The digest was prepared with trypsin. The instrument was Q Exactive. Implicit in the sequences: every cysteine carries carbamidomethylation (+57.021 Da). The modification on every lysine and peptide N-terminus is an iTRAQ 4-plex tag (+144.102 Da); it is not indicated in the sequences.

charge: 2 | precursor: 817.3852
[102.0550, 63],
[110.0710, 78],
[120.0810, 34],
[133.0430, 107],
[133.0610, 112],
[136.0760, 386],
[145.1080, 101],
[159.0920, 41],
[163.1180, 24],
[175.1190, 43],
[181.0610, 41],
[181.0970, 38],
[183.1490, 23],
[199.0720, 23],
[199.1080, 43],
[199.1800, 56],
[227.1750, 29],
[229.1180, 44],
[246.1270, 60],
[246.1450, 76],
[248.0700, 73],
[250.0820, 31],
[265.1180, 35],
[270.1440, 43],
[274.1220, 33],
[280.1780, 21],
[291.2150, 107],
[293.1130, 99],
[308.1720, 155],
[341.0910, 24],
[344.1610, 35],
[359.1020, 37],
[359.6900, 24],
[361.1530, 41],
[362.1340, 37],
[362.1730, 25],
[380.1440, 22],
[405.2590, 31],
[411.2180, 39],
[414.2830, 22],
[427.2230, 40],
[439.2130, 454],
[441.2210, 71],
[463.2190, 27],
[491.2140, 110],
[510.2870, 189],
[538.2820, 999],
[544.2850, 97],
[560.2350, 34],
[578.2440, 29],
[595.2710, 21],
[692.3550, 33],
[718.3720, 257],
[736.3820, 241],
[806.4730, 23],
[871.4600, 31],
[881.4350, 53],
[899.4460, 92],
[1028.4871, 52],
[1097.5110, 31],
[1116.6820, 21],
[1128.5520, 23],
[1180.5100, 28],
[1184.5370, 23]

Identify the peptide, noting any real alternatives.
#1 YMVPTYESCLLN | 99%

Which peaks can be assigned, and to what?
mz,ion
133.0610,y1+
246.1450,y2+
308.1720,b1+
439.2130,b2+
538.2820,b3+
736.3820,b5+
899.4460,b6+
1028.4871,b7+
229.1180,y2-NH3+
718.3720,b5-H2O+
881.4350,b6-H2O+
1097.5110,b8-H2O+
280.1780,a1+
411.2180,a2+
510.2870,a3+
181.0970,int(PT-H2O)
199.1080,int(PT)
199.1800,int(LL-CO)
227.1750,int(LL)
246.1270,int(CL-CO)
248.0700,int(SC)
265.1180,int(TY)
274.1220,int(CL)
293.1130,int(YE)
344.1610,int(PTY-H2O)
361.1530,int(SCL)
362.1340,int(YES-H2O)
362.1730,int(PTY)
380.1440,int(YES)
491.2140,int(PTYE)
578.2440,int(PTYES)
102.0550,imm E
133.0430,imm C(cam)
136.0760,imm Y
145.1080,tag ion

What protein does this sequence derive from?
Parkin coregulated gene protein homolog (Pacrg, Q9DAK2), residues 230 to 241.

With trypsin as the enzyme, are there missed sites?
No missed cleavages.

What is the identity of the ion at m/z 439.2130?
Peak m/z 439.2130 -> b2+: the first 2 residues (YM), charge 1+.